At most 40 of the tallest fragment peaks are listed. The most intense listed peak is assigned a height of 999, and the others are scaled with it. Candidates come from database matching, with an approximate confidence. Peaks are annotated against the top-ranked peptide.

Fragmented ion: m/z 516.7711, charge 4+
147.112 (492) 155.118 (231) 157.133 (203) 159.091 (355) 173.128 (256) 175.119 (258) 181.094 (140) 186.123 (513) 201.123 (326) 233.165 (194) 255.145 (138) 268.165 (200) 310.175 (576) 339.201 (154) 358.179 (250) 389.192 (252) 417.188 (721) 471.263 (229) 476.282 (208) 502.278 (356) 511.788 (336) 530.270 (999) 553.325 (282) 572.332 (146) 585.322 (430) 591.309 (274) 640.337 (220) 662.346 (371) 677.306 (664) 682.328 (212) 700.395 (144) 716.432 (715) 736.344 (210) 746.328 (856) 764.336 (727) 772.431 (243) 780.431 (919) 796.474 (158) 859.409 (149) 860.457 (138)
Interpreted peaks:
147.11 → y(1)+ +K
310.18 → y(2)+ +Y
780.43 → y(6)+
511.79 → y(9)++ +GGK
585.32 → y(10)++ +F
716.43 → y(6)-CH4SO+
553.33 → y(10)-CH4SO++
417.19 → b(4)-H2O+
530.27 → b(5)-H2O+
677.31 → b(6)-H2O+
764.34 → b(7)-H2O+
173.13 → int(SL-CO)
186.12 → int(GK)
201.12 → int(SL)
358.18 → int(PM[Oxidation]I)
471.26 → int(PM[Oxidation]II)
Leading candidate: EPAHLM[Oxidation]SLFGGKPM[Oxidation]IIYK (0.90)
Mass error: -1.5 ppm
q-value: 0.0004
From protein: Gelsolin (Gsn, P13020)
Neutral mass: 2063.055 Da
Residues the ladder does not order: E1-L8, G10-K12, P13-I16

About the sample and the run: Biological source: Mus musculus. Experimental condition: material: whole brain lysate immunoprecipitate; treatment: anti-Gαo IP, GDP; dose: 100 µM nucleotide; extract: gel plug in-gel tryptic digest. Protease used: trypsin. Analysis was carried out on Q Exactive Plus.